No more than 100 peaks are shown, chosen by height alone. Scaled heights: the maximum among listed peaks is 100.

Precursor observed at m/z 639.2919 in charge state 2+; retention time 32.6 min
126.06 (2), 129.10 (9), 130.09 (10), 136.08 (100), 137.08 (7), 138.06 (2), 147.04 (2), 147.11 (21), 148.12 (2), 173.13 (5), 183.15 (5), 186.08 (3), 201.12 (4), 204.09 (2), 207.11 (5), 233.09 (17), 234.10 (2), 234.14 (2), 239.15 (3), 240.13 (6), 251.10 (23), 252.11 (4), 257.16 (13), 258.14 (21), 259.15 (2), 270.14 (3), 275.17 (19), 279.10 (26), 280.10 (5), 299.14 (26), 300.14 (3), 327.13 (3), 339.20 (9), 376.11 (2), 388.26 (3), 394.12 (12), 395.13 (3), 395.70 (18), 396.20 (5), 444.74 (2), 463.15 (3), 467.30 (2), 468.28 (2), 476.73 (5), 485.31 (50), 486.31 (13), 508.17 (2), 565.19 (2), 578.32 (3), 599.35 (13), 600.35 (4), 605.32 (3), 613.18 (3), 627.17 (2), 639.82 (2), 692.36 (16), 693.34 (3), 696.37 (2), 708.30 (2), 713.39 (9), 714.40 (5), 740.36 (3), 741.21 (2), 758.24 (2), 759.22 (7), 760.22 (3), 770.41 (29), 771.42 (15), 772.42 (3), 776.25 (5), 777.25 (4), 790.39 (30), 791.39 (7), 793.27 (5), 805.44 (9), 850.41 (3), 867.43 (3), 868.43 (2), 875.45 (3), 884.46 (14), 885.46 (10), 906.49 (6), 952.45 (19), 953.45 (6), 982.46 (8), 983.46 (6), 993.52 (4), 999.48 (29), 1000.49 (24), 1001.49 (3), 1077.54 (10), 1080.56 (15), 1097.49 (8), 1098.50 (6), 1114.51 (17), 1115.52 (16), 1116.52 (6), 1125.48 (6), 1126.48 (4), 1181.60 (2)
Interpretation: YDDNGNNPIQK
Confidence: 99%
Molecular formula: C53H80N16O21
Error: +0.7 ppm
Cleavages seen: 10 of 10
Measured neutral mass: 1276.569 Da
Stretches of unproven order: none
Labelled peaks:
y1	147.11
y2	275.17
y3	388.26
y4	485.31
y5	599.35
y6	713.39
y7	770.41
y8	884.46
y9	999.48
y10	1114.51
b2	279.10
b3	394.12
b4	508.17
b5	565.19
b7	793.27
y1-H2O	129.10
y1-NH3	130.09
y2-H2O	257.16
y2-NH3	258.14
y4-H2O	467.30
y4-NH3	468.28
y6-NH3	696.37
y8-NH3	867.43
y9-NH3	982.46
y10-NH3	1097.49
b3-H2O	376.11
b7-NH3	776.25
a2	251.10
internal PIQ	339.20
imm Y	136.08
imm Y+i	137.08
y1+i	148.12
a2+i	252.11
y2-NH3+i	259.15
b2+i	280.10
b3+i	395.13
y4+i	486.31
y5+i	600.35
y6+i	714.40
y7+i	771.42
y7+2i	772.42
b7-NH3+i	777.25
y8-NH3+i	868.43
y8+i	885.46
y9-NH3+i	983.46
y9+i	1000.49
y9+2i	1001.49
y10-NH3+i	1098.50
y10+i	1115.52
y10+2i	1116.52

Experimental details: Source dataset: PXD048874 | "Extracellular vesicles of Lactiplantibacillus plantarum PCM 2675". Proteins carried in extracellular vesicles of the probiotic Lactiplantibacillus plantarum PCM 2675 were identified by shotgun proteomics. Vesicles were isolated from cells grown on MRS agar, and two biological replicates were analysed; there is no comparison group in this dataset. EVs from cells on MRS agar by differential centrifugation; 20 µg protein in SDS Tris buffer, sonicated, TCA precipitated, Trypsin/Lys-C digested; nanoLC (UltiMate 3000) with Q Exactive HF, data-dependent MS/MS. The sample: organism: Lactiplantibacillus plantarum; strain: PCM 2675; material: extracellular vesicles; medium: MRS agar. Proteolysis was carried out with trypsin. The measurements were made on Q Exactive HF.